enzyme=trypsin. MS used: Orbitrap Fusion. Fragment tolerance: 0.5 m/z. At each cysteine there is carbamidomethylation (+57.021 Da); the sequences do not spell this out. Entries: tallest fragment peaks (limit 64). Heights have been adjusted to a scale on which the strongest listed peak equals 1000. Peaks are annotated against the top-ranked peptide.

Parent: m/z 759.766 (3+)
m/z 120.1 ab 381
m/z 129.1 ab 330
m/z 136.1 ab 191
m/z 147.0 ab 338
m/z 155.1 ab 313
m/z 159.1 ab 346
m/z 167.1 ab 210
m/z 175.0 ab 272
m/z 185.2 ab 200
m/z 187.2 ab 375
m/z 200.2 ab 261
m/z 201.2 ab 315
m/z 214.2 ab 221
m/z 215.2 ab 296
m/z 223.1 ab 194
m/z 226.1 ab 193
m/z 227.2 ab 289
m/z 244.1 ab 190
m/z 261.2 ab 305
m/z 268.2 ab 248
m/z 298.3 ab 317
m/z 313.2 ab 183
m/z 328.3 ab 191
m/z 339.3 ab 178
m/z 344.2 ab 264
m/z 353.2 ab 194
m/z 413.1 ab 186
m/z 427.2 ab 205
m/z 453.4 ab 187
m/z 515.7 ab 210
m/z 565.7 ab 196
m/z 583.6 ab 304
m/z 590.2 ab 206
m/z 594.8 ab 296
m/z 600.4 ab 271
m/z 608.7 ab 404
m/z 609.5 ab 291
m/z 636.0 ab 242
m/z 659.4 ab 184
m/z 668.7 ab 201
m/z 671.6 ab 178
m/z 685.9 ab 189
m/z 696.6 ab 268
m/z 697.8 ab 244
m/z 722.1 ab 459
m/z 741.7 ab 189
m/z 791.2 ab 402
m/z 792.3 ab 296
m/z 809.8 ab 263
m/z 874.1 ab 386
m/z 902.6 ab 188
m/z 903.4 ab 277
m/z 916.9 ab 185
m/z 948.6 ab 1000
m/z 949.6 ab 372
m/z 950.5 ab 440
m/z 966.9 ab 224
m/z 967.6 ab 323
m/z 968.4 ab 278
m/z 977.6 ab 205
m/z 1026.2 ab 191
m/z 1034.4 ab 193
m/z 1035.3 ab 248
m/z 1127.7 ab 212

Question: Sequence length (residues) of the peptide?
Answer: 21 residues long.

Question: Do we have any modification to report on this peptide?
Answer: Nope.

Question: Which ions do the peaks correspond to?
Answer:
129.1	y1-H2O
136.1	imm. Y
147.0	y1
244.1	y2-NH3
261.2	y2
268.2	b3
583.6	b6
608.7	b12++
696.6	b7
722.1	y20+++
948.6	y8
949.6	y8 13C
1034.4	y19++

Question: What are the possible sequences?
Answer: IPGLAMILVGNHIPSQIYVNK
Probability: 0.99

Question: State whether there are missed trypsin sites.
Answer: Zero.

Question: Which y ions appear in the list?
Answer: y1, y2, y8, y19 and y20.